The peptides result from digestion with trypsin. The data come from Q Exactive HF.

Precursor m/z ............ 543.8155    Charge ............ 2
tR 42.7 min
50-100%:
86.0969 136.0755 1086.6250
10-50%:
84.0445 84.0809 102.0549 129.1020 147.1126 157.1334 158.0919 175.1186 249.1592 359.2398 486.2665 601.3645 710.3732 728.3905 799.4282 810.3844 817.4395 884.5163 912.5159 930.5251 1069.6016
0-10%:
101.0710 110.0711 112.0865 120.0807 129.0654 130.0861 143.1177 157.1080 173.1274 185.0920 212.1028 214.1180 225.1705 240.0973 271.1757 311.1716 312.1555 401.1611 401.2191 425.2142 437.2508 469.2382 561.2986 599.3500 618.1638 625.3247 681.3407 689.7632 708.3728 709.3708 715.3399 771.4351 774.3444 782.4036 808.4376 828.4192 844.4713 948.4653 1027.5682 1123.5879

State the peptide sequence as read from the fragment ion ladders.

Charge 2+ and m/z 543.8155 put the neutral mass of the precursor at 1085.616 Da.

y ladder (C-terminus first), start = water + proton (19.018):
y1 175.1186: +156.1008 = R
y3 359.2398: +184.1212 = perhaps A + L/I (order unknown)
y5 601.3645: +242.1247 = perhaps E + L/I, or K + N (order unknown)
y7 817.4395: +216.0750 = perhaps D + T, or E + S (order unknown)
y8 930.5251: +113.0856 = L/I
Step from the final y ion to the whole peptide (MH+): 156.10 = R

b-ion series, N-terminus onward, starting at 1.007 (a proton):
b 486.2665: +485.2592 = an unresolved gap
b 599.3500: +113.0835 = L/I
b 728.3905: +129.0405 = E
b 799.4282: +71.0377 = A
b 912.5159: +113.0877 = L/I
The gap from the last b ion to the whole peptide (MH+, less water) is 156.10, which corresponds to R

Reading, N- to C-terminus: RL<216.0750>LEALR (unresolved stretches are given as masses). Each L may be isoleucine.

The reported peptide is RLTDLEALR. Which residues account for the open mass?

- TD: calculated 216.075, observed 216.0750
The whole peptide comes to 1085.619 Da, against 1085.616 measured.

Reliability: very high
Marked peaks: Imm-E-18 84.0445, Imm-L/I 86.0969, Imm-E 102.0549, Imm-R-17 112.0865, y1-18 157.1080, y1-17 158.0919, y1 175.1186, y2-17 271.1757, y3 359.2398, b4-17 469.2382, b4 486.2665, b5 599.3500, y5 601.3645, b6 728.3905, a7 771.4351, b7-17 782.4036, b7 799.4282, y7 817.4395, a8 884.5163, b8 912.5159, y8 930.5251, prec 1086.6250